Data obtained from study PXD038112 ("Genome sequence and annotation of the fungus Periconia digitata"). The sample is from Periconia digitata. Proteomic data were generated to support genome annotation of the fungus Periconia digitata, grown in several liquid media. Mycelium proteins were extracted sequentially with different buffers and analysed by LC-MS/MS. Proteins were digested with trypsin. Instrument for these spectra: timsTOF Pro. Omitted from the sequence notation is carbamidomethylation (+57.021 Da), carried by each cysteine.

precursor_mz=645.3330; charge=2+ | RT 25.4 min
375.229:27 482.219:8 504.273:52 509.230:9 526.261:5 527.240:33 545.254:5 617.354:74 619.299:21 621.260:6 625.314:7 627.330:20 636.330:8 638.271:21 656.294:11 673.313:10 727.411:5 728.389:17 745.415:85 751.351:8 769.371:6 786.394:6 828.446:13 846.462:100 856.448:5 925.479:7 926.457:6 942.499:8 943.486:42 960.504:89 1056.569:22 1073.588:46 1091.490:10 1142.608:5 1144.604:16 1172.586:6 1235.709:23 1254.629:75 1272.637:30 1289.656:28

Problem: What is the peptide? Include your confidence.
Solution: ESLNTQLESLR (very high)

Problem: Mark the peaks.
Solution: 375.23 = y3 +SLR | 504.27 = y4 +E | 617.35 = y5 +L | 745.42 = y6 +Q | 846.46 = y7 +T | 960.50 = y8 +N | 1073.59 = y9 +L | 545.25 = b5 | 673.31 = b6 +Q | 786.39 = b7 +L | 727.41 = y6-H2O | 728.39 = y6-NH3 | 828.45 = y7-H2O | 942.50 = y8-H2O | 943.49 = y8-NH3 | 1056.57 = y9-NH3 | 1142.61 = y10-H2O | 527.24 = b5-H2O | 769.37 = b7-NH3 | 636.33 = precursor-H2O^2 | 1289.66 = precursor

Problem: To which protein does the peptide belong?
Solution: BHLH domain-containing protein (PDIGIT_LOCUS12657, A0A9W4URL4), residues 342 to 352.

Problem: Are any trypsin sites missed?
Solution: Zero.

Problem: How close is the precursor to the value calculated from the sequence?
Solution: theoretical_mz=645.3384; error=-8.4 ppm.